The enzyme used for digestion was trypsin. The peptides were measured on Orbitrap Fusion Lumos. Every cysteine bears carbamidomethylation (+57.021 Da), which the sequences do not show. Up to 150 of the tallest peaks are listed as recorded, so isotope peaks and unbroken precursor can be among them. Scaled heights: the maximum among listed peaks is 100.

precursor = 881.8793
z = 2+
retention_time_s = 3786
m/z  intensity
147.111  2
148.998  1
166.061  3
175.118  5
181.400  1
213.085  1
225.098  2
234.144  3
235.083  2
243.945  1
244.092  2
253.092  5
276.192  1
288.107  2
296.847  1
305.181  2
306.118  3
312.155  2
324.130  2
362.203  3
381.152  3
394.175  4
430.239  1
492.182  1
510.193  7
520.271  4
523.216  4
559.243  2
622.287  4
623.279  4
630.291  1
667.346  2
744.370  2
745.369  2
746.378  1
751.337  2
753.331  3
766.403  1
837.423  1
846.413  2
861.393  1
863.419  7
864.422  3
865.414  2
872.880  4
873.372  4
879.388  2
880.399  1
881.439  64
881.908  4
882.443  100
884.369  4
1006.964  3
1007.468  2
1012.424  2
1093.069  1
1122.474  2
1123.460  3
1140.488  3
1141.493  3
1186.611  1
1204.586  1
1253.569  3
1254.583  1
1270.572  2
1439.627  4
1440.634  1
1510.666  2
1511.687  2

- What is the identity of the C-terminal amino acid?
  Lysine, i.e. K.

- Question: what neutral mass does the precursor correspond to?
  1761.744 Da, which is the difference m/z − 1.00728 multiplied by 2.

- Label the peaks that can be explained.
  147.11 y(1) | 166.06 b(1) | 225.10 a(2) | 234.14 y(2) | 235.08 b(2)-H2O | 253.09 b(2) | 306.12 b(3)-H2O | 324.13 b(3) | 381.15 b(4) | 394.18 y(3) | 492.18 b(5)-H2O | 510.19 b(5) | 523.22 y(4) | 622.29 y(5) | 623.28 b(6) | 751.34 b(7) | 753.33 y(6) | 861.39 b(8)-H2O | 872.88 precursor-H2O++ | 879.39 b(8) | 880.40 b(8) isotope | 884.37 y(7) | 1012.42 y(8) | 1122.47 y(9)-H2O | 1123.46 b(10)-H2O | 1140.49 y(9) | 1141.49 y(9) isotope | 1253.57 y(10) | 1254.58 y(10) isotope | 1439.63 y(12) | 1440.63 y(12) isotope | 1510.67 y(13)

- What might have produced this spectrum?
  [Formyl]-HSAGELQQMMVECSK - 0.85; else HS[Formyl]AGELQQMMVECSK - 0.05
The site of the modification is ambiguous.

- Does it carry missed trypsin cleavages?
  The peptide contains none.

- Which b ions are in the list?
  b1, b2, b3, b4, b5, b6, b7 and b8.

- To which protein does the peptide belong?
  Carnitine O-palmitoyltransferase 2, mitochondrial (CPT2, P23786), residues 523 to 537.